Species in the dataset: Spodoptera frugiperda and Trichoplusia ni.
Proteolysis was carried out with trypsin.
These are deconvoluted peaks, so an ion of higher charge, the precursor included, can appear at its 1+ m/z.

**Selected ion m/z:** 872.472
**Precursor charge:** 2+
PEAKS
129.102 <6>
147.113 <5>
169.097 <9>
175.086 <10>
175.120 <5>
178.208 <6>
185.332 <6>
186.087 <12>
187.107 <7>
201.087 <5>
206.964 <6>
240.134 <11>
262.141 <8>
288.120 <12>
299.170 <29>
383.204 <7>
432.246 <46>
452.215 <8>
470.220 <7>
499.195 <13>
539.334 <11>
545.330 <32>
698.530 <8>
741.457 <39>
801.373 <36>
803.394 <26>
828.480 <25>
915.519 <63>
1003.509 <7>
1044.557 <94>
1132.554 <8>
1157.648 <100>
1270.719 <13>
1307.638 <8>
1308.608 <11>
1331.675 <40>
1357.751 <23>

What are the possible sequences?
VSAESLLESSPVLGLDK - very strong

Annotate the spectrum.
1157.65 is y11 | 1044.56 is y10 | 915.52 is y9 | 432.25 is y4 | 741.46 is y7 | 545.33 is y5 | 828.48 is y8 | 1357.75 is y13 | 1270.72 is y12 | 288.12 is int. SAE | 240.13 is b3-18 | 169.10 is b2-18 | 262.14 is y2 | 187.11 is b2 | 1003.51 is b10 | 129.10 is y1-18 | 201.09 is int. AE | 147.11 is y1

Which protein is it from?
Threonine aspartase 1 (LOC113497875, A0A7E5VZB3, Trichoplusia ni), residues 250 to 266.

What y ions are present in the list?
y1, y2, y4, y5, y7, y8, y9, y10, y11, y12 and y13.

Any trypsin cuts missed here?
The peptide contains none.